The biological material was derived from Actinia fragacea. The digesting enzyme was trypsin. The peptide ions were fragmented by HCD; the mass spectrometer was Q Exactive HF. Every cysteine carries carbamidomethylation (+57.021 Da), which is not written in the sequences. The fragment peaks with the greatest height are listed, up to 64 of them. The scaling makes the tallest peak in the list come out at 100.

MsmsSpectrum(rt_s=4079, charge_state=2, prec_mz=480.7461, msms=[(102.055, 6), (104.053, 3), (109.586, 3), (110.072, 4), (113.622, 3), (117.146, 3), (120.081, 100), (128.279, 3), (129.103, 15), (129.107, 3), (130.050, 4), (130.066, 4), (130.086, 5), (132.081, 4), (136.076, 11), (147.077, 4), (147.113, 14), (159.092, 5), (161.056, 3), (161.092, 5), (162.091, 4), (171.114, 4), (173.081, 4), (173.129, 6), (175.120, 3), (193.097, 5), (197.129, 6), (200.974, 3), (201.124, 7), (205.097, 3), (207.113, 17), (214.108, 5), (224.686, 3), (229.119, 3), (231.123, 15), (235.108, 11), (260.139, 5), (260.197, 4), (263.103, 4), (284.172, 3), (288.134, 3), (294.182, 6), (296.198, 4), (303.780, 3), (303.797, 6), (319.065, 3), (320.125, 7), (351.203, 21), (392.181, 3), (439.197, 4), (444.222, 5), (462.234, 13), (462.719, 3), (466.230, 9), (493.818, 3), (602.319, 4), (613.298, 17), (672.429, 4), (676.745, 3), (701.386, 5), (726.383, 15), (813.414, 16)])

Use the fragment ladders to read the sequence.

The precursor's neutral mass is 959.478 Da, given m/z 480.7461 and charge 2+.

The y series is read from the C-terminus and starts from water plus a proton (19.018):
y1 147.113: +128.095 = K
y2 294.182: +147.069 = F
y3 351.203: +57.021 = G
y4 466.230: +115.027 = D
y5 613.298: +147.068 = F
y6 726.383: +113.085 = L/I
y7 813.414: +87.031 = S
Difference between MH+ and the last y ion: 147.07 = F

The peptide that matches is FSIFDGFK, with a calculated mass of 959.475 Da. The mass differences alone cannot distinguish L from I.

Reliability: 99%
Annotation: 120.08 = immonium F, 129.10 = y1-H2O+, 130.09 = y1-NH3+, 147.11 = y1+, 173.13 = internal SI-CO, 201.12 = internal SI, 205.10 = internal GF, 207.11 = a2+, 235.11 = b2+, 263.10 = internal FD, 294.18 = y2+, 320.13 = internal FDG, 351.20 = y3+, 466.23 = y4+, 613.30 = y5+, 726.38 = y6+, 813.41 = y7+